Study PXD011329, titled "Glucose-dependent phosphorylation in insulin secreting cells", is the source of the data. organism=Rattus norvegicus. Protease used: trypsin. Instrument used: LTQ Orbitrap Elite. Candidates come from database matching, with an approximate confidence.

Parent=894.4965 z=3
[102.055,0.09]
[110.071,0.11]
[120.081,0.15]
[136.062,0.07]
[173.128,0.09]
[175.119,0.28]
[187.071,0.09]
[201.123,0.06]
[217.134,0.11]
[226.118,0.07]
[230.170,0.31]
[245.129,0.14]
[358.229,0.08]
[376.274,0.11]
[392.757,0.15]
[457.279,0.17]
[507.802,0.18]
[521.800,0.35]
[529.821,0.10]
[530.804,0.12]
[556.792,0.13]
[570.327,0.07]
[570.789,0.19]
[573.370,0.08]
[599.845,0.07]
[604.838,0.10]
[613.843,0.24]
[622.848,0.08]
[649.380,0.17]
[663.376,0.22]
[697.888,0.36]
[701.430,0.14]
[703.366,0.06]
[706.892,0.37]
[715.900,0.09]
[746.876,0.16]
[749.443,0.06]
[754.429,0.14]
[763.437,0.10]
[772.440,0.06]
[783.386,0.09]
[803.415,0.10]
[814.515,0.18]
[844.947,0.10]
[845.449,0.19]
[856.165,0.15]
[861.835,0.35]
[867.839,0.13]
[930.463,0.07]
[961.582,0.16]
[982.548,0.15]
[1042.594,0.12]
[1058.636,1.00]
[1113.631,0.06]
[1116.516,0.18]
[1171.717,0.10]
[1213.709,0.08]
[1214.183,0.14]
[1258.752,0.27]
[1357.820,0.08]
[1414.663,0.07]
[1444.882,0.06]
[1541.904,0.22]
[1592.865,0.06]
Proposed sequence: [TMT6plex]-QK[TMT6plex]S[Phospho]EEPSVSLPFLQTALLR
Posterior probability: 99%
PTMs: a TMT 6/10/11-plex tag on the N-terminus, a TMT 6/10/11-plex tag on K2 and phosphorylation on S3; Theoretical neutral mass: 2680.4607 Da; Mass error: +2.6 ppm; Matched intensity: 65%; Backbone bonds with an ion: 11 of 18; Measured neutral mass: 2680.468 Da; Order not shown by the fragments: K2-E5, P6-S7, T15-L18
Fragment assignments: immonium E at 102.06, immonium F at 120.08, SL-CO internal at 173.13, y1 at 175.12, SL internal at 201.12, PF-CO internal at 217.13, cleaved tag at 230.17, PF internal at 245.13, b1 at 358.23, b3-H3PO4 2+ at 392.76, b4-H3PO4 2+ at 457.28, b5-H3PO4 2+ at 521.80, y9 2+ at 529.82, b6-H3PO4 2+ at 570.33, b5 2+ at 570.79, y5 at 573.37, b7-H3PO4 2+ at 613.84, b8-H3PO4 2+ at 663.38, y6 at 701.43, b8-H2O 2+ at 703.37, b9-H3PO4 2+ at 706.89, b9-H2O 2+ at 746.88, b10-H3PO4 2+ at 763.44, b10-H2O 2+ at 803.42, y7 at 814.52, p-H3PO4 3+ at 861.84, y8 at 961.58, b5-H3PO4 at 1042.59, y9 at 1058.64, y18-H3PO4 2+ at 1113.63, y10 at 1171.72, y11 at 1258.75, y12 at 1357.82, y14 at 1541.90